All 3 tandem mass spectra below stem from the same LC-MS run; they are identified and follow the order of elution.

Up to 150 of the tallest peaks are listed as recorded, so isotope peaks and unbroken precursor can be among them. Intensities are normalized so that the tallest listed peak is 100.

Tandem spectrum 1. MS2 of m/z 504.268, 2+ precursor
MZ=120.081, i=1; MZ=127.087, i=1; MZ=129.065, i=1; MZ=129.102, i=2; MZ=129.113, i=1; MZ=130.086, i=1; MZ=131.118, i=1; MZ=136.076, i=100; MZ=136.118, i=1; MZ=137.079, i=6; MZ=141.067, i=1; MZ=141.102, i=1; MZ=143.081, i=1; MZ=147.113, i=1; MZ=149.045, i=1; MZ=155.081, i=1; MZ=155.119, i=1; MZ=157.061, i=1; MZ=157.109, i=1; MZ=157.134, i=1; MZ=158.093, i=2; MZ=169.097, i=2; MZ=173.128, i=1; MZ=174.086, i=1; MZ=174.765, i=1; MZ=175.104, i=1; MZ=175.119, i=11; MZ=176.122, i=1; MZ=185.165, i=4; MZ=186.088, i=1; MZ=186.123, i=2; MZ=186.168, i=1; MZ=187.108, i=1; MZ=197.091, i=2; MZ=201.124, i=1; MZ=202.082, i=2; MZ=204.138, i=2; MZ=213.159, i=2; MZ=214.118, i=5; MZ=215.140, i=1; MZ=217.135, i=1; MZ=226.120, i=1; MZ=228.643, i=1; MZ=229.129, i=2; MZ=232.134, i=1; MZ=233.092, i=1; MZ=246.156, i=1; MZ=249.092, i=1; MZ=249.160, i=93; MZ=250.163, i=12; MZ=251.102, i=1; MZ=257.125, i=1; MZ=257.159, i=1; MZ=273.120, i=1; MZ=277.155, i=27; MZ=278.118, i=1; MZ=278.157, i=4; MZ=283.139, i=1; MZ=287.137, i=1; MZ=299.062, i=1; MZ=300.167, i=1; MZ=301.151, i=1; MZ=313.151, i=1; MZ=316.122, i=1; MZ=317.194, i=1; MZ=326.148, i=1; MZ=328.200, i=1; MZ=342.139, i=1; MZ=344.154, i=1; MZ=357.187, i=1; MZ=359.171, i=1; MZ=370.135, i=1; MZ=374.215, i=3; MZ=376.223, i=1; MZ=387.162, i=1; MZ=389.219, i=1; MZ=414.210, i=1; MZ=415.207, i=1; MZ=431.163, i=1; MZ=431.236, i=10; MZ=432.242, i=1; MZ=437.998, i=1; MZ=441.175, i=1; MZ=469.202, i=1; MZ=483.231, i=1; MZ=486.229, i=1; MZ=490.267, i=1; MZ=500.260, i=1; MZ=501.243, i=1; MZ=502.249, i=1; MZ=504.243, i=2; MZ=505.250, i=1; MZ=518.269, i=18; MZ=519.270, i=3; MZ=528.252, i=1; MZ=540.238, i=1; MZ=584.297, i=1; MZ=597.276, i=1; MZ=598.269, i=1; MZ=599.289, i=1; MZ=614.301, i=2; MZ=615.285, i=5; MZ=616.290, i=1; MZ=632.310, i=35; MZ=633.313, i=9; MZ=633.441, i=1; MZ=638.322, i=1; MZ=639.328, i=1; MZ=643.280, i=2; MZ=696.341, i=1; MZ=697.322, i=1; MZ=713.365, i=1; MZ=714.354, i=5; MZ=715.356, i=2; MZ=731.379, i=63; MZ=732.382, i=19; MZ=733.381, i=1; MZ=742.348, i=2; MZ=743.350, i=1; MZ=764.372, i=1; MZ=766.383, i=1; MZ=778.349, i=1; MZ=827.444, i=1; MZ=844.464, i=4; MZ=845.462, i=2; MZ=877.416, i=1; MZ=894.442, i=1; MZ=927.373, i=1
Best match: YIVNSGGAAR
Confidence: confident, 99%
Assigned peaks: 175.12 is y1, 246.16 is y2, 317.19 is y3, 374.22 is y4, 431.24 is y5, 518.27 is y6, 632.31 is y7, 731.38 is y8, 844.46 is y9, 277.16 is b2, 376.22 is b3, 490.27 is b4, 157.11 is y1-H2O, 158.09 is y1-NH3, 229.13 is y2-NH3, 300.17 is y3-NH3, 357.19 is y4-NH3, 414.21 is y5-NH3, 500.26 is y6-H2O, 501.24 is y6-NH3, 614.30 is y7-H2O, 615.29 is y7-NH3, 713.37 is y8-H2O, 714.35 is y8-NH3, 827.44 is y9-NH3, 249.16 is a2, 129.07 is int GA, 143.08 is int AA, 174.09 is int NS-CO, 185.17 is int IV-CO, 186.09 is int GGA, 186.12 is int VN-CO, 202.08 is int NS, 213.16 is int IV, 214.12 is int VN, 257.13 is int GGAA, 273.12 is int SGGA, 283.14 is int VNS-H2O, 301.15 is int VNS, 129.11 is immonium R, 136.08 is immonium Y, 137.08 is immonium Y 13C, 176.12 is y1 13C, 186.17 is int IV-CO 13C, 250.16 is a2 13C, 278.16 is b2 13C, 432.24 is y5 13C, 502.25 is y6-NH3 13C, 519.27 is y6 13C, 616.29 is y7-NH3 13C, 633.31 is y7 13C, 715.36 is y8-NH3 13C, 732.38 is y8 13C, 733.38 is y8 13C2, 845.46 is y9 13C

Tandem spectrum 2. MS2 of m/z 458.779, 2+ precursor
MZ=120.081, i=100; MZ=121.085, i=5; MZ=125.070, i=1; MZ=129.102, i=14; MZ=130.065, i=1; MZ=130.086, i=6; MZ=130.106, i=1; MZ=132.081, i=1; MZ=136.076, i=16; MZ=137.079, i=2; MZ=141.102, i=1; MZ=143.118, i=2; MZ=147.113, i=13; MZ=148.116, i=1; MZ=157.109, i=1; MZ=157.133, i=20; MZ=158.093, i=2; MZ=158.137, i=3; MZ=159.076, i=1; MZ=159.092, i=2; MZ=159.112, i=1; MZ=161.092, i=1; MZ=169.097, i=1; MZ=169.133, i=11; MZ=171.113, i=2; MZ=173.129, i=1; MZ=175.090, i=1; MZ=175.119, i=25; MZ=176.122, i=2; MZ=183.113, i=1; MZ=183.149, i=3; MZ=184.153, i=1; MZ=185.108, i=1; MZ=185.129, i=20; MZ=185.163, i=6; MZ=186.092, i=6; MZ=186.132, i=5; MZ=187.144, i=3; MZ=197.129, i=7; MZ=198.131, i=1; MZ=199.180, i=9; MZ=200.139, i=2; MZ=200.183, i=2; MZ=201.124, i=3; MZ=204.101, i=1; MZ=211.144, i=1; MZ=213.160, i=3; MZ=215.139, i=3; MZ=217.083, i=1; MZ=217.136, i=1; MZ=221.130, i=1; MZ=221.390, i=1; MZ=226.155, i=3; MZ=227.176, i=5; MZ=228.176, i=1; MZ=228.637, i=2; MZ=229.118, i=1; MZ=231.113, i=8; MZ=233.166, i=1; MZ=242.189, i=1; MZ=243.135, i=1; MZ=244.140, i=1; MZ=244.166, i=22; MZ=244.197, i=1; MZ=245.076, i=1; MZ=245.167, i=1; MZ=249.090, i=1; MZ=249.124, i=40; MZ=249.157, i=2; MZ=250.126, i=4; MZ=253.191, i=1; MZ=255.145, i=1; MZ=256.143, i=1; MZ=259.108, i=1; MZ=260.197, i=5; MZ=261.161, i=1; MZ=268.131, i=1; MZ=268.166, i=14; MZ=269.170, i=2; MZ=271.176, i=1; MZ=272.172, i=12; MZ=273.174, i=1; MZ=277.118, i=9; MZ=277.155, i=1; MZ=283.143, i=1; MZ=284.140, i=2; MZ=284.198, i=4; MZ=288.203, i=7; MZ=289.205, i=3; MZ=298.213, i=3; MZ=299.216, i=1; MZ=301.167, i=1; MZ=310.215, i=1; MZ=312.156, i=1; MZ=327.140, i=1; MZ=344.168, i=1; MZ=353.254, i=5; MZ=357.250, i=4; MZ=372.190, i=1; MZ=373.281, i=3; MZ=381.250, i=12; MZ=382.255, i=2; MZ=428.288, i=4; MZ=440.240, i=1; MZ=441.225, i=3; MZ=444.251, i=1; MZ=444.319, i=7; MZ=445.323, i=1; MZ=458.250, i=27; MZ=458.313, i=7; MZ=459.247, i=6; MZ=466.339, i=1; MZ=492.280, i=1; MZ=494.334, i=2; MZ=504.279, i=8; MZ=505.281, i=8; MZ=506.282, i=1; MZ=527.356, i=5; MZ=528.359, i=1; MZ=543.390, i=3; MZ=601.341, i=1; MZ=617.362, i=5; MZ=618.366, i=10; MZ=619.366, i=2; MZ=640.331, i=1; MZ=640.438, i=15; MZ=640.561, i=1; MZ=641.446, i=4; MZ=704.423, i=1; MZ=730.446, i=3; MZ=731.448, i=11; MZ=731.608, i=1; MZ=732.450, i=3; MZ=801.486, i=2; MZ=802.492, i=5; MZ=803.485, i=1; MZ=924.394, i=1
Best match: EFIVALPK
Confidence: confident, 99%
Assigned peaks: 147.11 is y1, 244.17 is y2, 357.25 is y3, 428.29 is y4, 527.36 is y5, 640.44 is y6, 277.12 is b2, 129.10 is y1-H2O, 130.09 is y1-NH3, 226.16 is y2-H2O, 259.11 is b2-H2O, 372.19 is b3-H2O, 249.12 is a2, 143.12 is int VA-CO, 157.13 is int AL-CO, 171.11 is int VA, 183.15 is int LP-CO, 185.13 is int AL, 185.16 is int IV-CO, 211.14 is int LP, 213.16 is int IV, 233.17 is int FI-CO, 261.16 is int FI, 284.20 is int IVA, 381.25 is int VALP, 120.08 is immonium F, 121.09 is immonium F 13C, 130.11 is y1-H2O 13C, 148.12 is y1 13C, 158.14 is int AL-CO 13C, 184.15 is int LP-CO 13C, 186.13 is int AL 13C, 245.17 is y2 13C, 250.13 is a2 13C, 382.26 is int VALP 13C, 528.36 is y5 13C, 641.45 is y6 13C

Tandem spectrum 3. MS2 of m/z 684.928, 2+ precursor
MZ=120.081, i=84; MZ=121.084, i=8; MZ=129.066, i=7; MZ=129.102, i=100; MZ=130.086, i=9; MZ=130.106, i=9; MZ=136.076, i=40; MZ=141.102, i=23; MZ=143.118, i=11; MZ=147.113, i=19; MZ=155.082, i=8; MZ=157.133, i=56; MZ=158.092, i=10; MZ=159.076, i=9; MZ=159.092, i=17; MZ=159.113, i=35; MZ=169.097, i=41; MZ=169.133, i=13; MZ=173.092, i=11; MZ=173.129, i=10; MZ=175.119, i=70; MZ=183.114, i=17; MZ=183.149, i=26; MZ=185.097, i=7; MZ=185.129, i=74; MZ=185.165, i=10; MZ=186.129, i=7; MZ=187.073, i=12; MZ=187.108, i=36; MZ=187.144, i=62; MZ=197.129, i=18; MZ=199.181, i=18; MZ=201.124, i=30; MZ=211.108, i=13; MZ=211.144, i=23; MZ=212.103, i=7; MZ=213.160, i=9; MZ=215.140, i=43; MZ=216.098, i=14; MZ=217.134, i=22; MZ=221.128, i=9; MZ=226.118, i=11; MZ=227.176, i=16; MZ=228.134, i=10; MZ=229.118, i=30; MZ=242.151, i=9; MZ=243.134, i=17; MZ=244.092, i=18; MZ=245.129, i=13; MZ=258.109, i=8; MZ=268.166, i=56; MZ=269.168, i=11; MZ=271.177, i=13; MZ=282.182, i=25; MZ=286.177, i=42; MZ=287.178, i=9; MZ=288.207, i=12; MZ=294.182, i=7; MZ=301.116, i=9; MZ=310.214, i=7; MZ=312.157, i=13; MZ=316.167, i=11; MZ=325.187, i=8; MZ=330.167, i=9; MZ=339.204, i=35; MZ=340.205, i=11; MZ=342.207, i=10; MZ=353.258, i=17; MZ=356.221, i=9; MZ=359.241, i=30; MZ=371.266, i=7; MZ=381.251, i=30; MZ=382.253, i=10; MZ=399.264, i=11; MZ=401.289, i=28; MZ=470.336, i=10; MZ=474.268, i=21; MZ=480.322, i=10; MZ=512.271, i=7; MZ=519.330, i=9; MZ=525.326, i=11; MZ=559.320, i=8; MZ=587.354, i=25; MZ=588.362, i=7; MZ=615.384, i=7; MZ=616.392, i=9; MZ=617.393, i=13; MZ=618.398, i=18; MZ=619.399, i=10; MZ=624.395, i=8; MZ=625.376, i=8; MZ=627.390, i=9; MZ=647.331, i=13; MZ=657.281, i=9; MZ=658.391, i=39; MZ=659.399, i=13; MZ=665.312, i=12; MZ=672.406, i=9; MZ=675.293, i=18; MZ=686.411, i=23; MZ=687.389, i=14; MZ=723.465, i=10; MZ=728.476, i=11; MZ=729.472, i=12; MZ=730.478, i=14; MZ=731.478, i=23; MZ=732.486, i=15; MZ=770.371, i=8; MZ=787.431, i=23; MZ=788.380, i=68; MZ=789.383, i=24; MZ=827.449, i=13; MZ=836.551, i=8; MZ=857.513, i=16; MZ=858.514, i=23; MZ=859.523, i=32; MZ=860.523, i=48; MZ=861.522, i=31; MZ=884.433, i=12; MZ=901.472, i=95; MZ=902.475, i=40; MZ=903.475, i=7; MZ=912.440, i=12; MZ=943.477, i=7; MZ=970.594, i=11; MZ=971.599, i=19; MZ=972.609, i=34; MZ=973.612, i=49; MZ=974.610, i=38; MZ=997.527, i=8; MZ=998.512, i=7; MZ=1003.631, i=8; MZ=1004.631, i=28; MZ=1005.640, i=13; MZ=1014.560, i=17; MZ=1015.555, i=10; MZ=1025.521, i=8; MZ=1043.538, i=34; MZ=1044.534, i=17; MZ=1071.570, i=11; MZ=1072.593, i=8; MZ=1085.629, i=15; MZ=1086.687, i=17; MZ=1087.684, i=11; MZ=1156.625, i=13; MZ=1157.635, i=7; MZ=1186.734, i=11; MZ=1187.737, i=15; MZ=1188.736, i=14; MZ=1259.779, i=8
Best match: IATLLELVDIIR
Confidence: confident, 99%
Assigned peaks: 175.12 is y1, 288.21 is y2, 401.29 is y3, 615.38 is y5, 728.48 is y6, 857.51 is y7, 970.59 is y8, 185.13 is b2, 286.18 is b3, 399.26 is b4, 158.09 is y1-NH3, 271.18 is y2-NH3, 356.22 is y6-NH3++, 268.17 is b3-H2O, 381.25 is b4-H2O, 157.13 is a2, 371.27 is a4, 269.17 is b3-H2O 13C, 287.18 is b3 13C, 382.25 is b4-H2O 13C

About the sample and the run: Protease: trypsin. Mass spectrometer Q Exactive HF, fragmentation HCD.